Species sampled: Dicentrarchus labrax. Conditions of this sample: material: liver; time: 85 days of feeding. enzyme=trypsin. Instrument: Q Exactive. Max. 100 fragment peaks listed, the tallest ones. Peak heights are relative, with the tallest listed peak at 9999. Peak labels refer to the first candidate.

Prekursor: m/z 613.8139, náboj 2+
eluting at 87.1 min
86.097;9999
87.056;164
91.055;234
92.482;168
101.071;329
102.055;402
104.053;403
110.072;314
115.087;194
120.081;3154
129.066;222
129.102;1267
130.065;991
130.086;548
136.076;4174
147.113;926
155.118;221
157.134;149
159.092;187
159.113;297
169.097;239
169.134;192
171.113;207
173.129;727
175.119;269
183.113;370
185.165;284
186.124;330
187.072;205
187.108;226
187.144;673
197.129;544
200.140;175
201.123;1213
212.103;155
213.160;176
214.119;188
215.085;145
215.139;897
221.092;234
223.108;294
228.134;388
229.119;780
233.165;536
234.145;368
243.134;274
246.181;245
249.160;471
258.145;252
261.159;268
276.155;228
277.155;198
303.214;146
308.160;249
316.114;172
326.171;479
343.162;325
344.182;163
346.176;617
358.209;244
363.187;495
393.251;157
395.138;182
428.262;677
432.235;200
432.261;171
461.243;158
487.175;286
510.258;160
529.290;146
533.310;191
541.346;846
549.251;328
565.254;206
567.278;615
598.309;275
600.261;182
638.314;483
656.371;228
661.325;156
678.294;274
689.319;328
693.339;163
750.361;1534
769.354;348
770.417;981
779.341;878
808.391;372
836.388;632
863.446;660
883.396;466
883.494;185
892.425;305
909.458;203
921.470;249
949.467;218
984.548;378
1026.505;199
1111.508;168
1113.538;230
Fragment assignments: 147.113 y1+ +K | 246.181 y2+ +V | 432.261 y3+ +W | 533.310 y4+ +T | 693.339 y5+ +C[+57.0215] | 750.361 y6+ +G | 863.446 y7+ +L | 1026.505 y8+ +Y | 1113.538 y9+ +S | 201.123 b2+ +LS | 129.102 y1-H2O+ | 130.086 y1-NH3+ | 183.113 b2-H2O+ | 346.176 b3-H2O+ | 173.129 a2+ | 171.113 internal LG | 249.160 internal YL-CO | 277.155 internal YL | 86.097 immonium L/I | 136.076 immonium Y | 159.092 immonium W
ID: LSYLGC[+57.0215]TWVK - 0.99
Modifications: carbamidomethylation on C6
Monoisotopic mass: 1225.6165 Da
Mass error: -2.7 ppm
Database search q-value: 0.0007
Source protein: Rab-GAP TBC domain-containing protein (rabgap1l, A0A8C4HNZ1)
Location: 60-69
Neutral mass: 1225.613 Da
Stretches of unproven order: none